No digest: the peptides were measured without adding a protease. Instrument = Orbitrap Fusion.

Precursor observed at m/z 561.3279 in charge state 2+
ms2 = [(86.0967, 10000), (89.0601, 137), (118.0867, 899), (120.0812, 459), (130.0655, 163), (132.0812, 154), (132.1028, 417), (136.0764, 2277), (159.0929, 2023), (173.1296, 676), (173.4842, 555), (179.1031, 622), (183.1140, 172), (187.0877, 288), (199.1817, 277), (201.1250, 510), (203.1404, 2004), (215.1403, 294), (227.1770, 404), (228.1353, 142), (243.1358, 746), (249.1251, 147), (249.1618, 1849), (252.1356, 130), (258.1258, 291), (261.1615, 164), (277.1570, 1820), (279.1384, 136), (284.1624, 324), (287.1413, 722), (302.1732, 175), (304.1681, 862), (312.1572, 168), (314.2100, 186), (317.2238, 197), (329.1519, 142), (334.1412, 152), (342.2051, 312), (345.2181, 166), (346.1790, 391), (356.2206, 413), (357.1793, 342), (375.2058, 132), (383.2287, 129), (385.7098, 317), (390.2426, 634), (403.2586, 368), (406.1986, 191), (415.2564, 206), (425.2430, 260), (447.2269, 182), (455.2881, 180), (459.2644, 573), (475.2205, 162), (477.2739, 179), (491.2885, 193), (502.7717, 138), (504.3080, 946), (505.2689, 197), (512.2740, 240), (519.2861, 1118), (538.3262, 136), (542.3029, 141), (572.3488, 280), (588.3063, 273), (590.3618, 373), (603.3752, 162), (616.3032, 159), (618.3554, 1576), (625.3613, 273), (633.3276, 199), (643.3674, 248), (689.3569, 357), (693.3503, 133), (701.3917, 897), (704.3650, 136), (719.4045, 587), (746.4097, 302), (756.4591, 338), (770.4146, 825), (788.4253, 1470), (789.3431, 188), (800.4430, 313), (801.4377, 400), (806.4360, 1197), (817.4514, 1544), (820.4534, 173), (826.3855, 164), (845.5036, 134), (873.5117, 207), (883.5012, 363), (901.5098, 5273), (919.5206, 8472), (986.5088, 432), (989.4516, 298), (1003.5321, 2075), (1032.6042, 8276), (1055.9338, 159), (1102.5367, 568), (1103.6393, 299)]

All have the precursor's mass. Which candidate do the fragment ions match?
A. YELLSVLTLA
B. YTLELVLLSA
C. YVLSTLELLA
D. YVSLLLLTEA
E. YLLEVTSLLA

E

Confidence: confident
Matched peaks:
m/z 86.0967: imm. L/I
m/z 136.0764: imm. Y
m/z 173.1296: int. VT-CO
m/z 183.1140: int. VT-H2O
m/z 199.1817: int. LL-CO
m/z 201.1250: int. VT
m/z 203.1404: y2
m/z 215.1403: int. LE-CO
m/z 227.1770: int. LL
m/z 243.1358: int. LE
m/z 249.1618: a2
m/z 277.1570: b2
m/z 284.1624: int. TSL-H2O
m/z 302.1732: int. TSL
m/z 314.2100: int. SLL
m/z 342.2051: int. LEV
m/z 356.2206: int. LLE
m/z 390.2426: b3
m/z 403.2586: y4
m/z 415.2564: int. TSLL
m/z 455.2881: int. LLEV
m/z 491.2885: a4
m/z 504.3080: y5
m/z 519.2861: b4
m/z 590.3618: a5
m/z 603.3752: y6
m/z 618.3554: b5
m/z 701.3917: b6-H2O
m/z 719.4045: b6
m/z 788.4253: b7-H2O
m/z 806.4360: b7
m/z 845.5036: y8
m/z 901.5098: b8-H2O
m/z 919.5206: b8
m/z 1032.6042: b9